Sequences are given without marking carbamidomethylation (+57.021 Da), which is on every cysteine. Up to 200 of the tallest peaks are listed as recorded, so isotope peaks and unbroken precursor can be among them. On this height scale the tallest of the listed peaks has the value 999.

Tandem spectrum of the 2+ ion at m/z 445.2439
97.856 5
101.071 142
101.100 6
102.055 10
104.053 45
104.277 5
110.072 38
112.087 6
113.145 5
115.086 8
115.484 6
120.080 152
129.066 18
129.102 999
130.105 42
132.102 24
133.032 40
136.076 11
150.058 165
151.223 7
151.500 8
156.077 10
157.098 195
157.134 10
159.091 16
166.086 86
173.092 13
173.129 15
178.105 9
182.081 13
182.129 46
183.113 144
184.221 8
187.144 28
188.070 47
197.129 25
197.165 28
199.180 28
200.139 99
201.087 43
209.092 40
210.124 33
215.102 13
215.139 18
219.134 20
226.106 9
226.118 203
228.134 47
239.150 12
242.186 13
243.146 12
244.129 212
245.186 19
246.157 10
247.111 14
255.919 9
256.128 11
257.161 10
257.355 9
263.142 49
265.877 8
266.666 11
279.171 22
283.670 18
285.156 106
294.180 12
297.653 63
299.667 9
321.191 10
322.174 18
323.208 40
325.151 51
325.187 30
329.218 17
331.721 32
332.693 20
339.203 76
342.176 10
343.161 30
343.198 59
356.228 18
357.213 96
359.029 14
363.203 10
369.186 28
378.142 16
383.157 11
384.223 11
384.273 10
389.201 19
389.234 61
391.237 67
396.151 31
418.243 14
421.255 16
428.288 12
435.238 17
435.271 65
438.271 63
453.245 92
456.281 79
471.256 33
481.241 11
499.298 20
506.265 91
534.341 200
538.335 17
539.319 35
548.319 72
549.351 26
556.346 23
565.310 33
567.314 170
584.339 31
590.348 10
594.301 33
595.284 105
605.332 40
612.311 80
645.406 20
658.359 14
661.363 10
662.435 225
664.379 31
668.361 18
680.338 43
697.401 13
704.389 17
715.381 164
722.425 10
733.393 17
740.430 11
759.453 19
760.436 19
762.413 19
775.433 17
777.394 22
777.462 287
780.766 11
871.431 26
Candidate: GVQVDKLM, high, 99%
Modifications: none
Molecular formula: C38H68N10O12S
Calculated mass: 888.4739 Da
Share of listed intensity explained: 37%
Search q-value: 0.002
Specificity: one end was not made by the enzyme
Order not shown by the fragments: G1-V2
Annotation: a2 (129.102), b2 (157.098), y1 (150.058), y6-H2O (715.381), Q immonium (101.071), b3 (285.156), int DKL (357.213), y4 (506.265), int VDKL (456.281), y3 (391.237), int VDK (343.198), y2 (263.142), M immonium (104.053), a2 M+1 (130.105), y5 (605.332), int QVDK (471.256), int QVD (343.161), a4 (356.228), y6 (733.393), b4 (384.223), b7 (740.430), b5-H2O (481.241), a3 (257.161), b7-H2O (722.425)

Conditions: Biological source: Caenorhabditis elegans. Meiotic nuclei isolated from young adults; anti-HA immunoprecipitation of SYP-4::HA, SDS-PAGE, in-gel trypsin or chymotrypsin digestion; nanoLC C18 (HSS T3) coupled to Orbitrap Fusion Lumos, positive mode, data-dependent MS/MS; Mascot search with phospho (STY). Experimental condition: strain: syp-4::ha(ie29); gfp::cosa-1(meIs8); genotype: HA-tagged SYP-4, GFP-tagged COSA-1; material: meiotic nuclei from germline; time: young adult (48 hours after L1); medium: peptone-enriched nematode growth medium with E. coli OP50; treatment: bait: anti-HA antibody (SYP-4::HA); extract: anti-HA immunoprecipitation, in-gel digestion. Proteins were proteolysed with chymotrypsin.